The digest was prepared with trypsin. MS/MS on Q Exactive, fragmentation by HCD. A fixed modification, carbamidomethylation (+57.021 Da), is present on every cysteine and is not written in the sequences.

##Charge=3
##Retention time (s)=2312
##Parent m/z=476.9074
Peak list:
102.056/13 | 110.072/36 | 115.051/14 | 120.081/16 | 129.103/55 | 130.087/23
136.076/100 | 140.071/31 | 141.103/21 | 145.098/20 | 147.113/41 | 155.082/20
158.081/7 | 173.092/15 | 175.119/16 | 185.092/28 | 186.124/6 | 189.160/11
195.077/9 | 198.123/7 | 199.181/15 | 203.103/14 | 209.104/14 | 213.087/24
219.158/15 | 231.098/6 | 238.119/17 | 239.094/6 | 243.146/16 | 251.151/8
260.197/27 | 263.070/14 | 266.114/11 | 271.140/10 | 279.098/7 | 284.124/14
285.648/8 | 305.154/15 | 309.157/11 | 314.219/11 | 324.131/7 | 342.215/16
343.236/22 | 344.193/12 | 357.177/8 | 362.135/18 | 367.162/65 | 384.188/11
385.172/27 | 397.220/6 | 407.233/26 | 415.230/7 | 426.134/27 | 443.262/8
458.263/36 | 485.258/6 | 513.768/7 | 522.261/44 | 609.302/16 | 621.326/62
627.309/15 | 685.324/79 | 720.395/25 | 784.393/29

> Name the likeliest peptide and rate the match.
ETATK(gg)VYDM(ox)LK
How sure: high, 99%

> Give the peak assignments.
147.113: y1 +K; 260.197: y2 +L; 407.233: y3 +M(ox); 522.261: y4 +D; 685.324: y5 +Y; 784.393: y6 +V; 513.768: y7^2+ +K(gg); 231.098: b2 +ET; 129.103: y1-H2O; 130.087: y1-NH3; 343.236: y3-CH4SO; 458.263: y4-CH4SO; 621.326: y5-CH4SO; 720.395: y6-CH4SO; 384.188: y6-NH3^2+; 213.087: b2-H2O; 284.124: b3-H2O; 385.172: b4-H2O; 627.309: b5-H2O; 102.056: a1; 203.103: a2; 397.220: internal ATK(gg)-H2O; 415.230: internal ATK(gg); 426.134: internal YDM(ox); 443.262: internal TK(gg)V; 136.076: Imm-Y

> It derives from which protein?
Serine-protein kinase ATM (ATM, Q13315), residues 1313 to 1323.